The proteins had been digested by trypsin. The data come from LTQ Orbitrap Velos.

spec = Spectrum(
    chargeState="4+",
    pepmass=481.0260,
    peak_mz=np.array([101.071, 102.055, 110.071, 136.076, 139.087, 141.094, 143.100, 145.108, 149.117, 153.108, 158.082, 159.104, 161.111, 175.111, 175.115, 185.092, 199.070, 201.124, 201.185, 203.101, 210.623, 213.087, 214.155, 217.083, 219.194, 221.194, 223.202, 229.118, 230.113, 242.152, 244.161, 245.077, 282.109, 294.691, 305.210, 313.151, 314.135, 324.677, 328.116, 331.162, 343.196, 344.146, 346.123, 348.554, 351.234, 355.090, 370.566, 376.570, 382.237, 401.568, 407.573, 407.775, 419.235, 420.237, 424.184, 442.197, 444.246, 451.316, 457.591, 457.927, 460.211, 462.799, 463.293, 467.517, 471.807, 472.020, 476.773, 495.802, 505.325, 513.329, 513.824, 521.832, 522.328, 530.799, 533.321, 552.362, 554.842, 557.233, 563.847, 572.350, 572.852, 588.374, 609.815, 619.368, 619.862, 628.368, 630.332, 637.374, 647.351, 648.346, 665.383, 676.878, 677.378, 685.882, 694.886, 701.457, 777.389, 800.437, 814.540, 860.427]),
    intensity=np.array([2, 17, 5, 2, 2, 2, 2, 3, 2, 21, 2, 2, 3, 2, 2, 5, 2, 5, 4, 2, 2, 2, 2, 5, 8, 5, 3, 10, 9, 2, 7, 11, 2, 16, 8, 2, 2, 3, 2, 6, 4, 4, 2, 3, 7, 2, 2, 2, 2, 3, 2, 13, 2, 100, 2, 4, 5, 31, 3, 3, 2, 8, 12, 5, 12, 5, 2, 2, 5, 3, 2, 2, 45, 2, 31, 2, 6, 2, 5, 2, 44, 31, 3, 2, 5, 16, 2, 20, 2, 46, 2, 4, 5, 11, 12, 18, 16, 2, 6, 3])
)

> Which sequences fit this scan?
[iTRAQ8plex]-DLDETTQILHK[iTRAQ8plex] (confidence 99%)

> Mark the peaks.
{"420.237": "b_1", "648.346": "b_3", "522.328": "y_6(2+)", "572.852": "y_7(2+)", "588.374": "y_2", "533.321": "b_2", "451.316": "y_1", "637.374": "y_8(2+)", "701.457": "y_3", "102.055": "Imm-E", "294.691": "y_2(2+)", "628.368": "y_8-H2O(2+)", "777.389": "b_4", "407.775": "y_4(2+)", "463.293": "y_5-NH3(2+)", "694.886": "y_9(2+)", "471.807": "y_5(2+)", "245.077": "internal-DE", "685.882": "y_9-H2O(2+)", "229.118": "internal-LD", "230.113": "internal-TQ", "305.210": "cleaved tag", "351.234": "y_3(2+)", "331.162": "internal-TTQ", "814.540": "y_4", "201.124": "internal-LD-CO", "505.325": "a_2", "444.246": "internal-TTQI", "110.071": "Imm-H", "217.083": "internal-DE-CO", "185.092": "internal-TT-H2O", "563.847": "y_7-H2O(2+)", "343.196": "internal-TQI", "348.554": "y_6(3+)", "860.427": "b_5-H2O", "313.151": "internal-TTQ-H2O", "630.332": "b_3-H2O", "476.773": "precursor-NH3(4+)", "101.071": "Imm-Q", "346.123": "internal-DET", "203.101": "internal-TT", "382.237": "y_7(3+)"}

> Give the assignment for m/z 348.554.
That peak, m/z 348.554, is y_6(3+): the last 6 residues (TQILHK), charge 3+.

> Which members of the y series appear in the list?
y1, y2, y3, y4, y5, y6, y7, y8 and y9.

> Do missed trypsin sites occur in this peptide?
None present.